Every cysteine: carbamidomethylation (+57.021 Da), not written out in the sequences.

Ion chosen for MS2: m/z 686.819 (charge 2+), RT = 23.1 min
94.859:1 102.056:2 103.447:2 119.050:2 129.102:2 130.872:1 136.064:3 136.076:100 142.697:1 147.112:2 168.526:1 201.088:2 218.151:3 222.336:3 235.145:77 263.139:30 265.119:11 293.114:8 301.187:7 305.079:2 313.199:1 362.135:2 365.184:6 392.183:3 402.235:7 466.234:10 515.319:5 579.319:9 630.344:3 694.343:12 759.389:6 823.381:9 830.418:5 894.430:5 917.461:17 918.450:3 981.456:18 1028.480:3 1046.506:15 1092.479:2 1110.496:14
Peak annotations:
y1 147.112
y2 218.151
y3 365.184
y4 466.234
y5 579.319
y6 694.343
y7 823.381
y8 894.430
y9 981.456
y10 1110.496
b2 263.139
b3 392.183
y1-H2O 129.102
y3-CH4SO 301.187
y4-CH4SO 402.235
y5-CH4SO 515.319
y6-CH4SO 630.344
y7-CH4SO 759.389
y9-CH4SO 917.461
y10-CH4SO 1046.506
y10-H2O 1092.479
a2 235.145
AE internal 201.088
YE-CO internal 265.119
YE internal 293.114
imm(E) 102.056
imm(Y) 136.076
Putative IDs:
#1 VYESAEDLTM[Oxidation]AK | high, 99%
Mods: oxidation on M10 | Share of listed intensity explained: 92% | Cleavages seen: 10 of 11 | Protein match: Catalase (SMACR_04557, A0A8S8ZIV8) | Location: 133-144 | Organism: Sordaria macrospora | Observed mass: 1371.623 Da | Order taken from the database: V1-Y2

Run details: Biological source: Sordaria macrospora. Digestion enzyme: trypsin. Measured on Q Exactive HF (HCD).